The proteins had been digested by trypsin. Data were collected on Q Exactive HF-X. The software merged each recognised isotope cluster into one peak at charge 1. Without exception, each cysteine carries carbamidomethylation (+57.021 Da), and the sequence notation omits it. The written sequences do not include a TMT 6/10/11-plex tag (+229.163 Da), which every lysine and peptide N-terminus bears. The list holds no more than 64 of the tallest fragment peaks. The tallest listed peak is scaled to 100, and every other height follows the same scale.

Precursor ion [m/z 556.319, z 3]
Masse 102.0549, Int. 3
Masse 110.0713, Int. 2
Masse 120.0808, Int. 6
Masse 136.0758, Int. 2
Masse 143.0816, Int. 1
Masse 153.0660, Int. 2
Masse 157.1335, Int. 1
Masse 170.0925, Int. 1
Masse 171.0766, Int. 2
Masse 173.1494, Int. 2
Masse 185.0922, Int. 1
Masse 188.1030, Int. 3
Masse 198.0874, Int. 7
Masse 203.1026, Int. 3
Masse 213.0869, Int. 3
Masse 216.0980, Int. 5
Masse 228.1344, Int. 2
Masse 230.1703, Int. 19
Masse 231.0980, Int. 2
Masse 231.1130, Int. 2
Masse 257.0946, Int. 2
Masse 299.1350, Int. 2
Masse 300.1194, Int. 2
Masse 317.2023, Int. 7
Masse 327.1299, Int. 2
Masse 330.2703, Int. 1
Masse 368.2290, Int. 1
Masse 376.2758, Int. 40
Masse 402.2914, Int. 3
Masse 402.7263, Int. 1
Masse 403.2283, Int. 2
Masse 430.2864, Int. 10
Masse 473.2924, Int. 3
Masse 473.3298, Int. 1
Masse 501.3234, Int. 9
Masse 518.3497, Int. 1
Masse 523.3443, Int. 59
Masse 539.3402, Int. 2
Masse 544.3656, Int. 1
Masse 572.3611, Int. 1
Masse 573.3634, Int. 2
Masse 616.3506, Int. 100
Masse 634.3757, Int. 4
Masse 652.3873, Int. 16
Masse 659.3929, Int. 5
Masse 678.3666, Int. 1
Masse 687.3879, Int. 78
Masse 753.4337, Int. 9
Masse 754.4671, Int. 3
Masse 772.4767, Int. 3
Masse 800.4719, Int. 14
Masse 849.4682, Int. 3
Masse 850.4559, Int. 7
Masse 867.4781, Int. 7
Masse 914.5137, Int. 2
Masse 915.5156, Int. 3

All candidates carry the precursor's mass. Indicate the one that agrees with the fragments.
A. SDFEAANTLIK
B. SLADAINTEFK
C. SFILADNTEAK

B (SLADAINTEFK). b and y ions with a match: 2 for A, 12 for B and 2 for C.

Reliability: 99%
What each peak is:
| m/z | ion |
|---|---|
| 102.05 | immonium E |
| 120.08 | immonium F |
| 188.10 | internal NT-CO |
| 198.09 | internal NT-H2O |
| 203.10 | internal TE-CO |
| 213.09 | internal TE-H2O |
| 216.10 | internal NT |
| 228.13 | internal IN |
| 230.17 | tag ion |
| 231.10 | internal TE |
| 317.20 | b1 |
| 376.28 | y1 |
| 402.29 | a2 |
| 430.29 | b2 |
| 473.33 | a3 |
| 501.32 | b3 |
| 523.34 | y2 |
| 616.35 | b4 |
| 634.38 | y3-H2O |
| 652.39 | y3 |
| 659.39 | a5 |
| 687.39 | b5 |
| 753.43 | y4 |
| 772.48 | a6 |
| 800.47 | b6 |
| 849.47 | y5-H2O |
| 850.46 | y5-NH3 |
| 867.48 | y5 |
| 914.51 | b7 |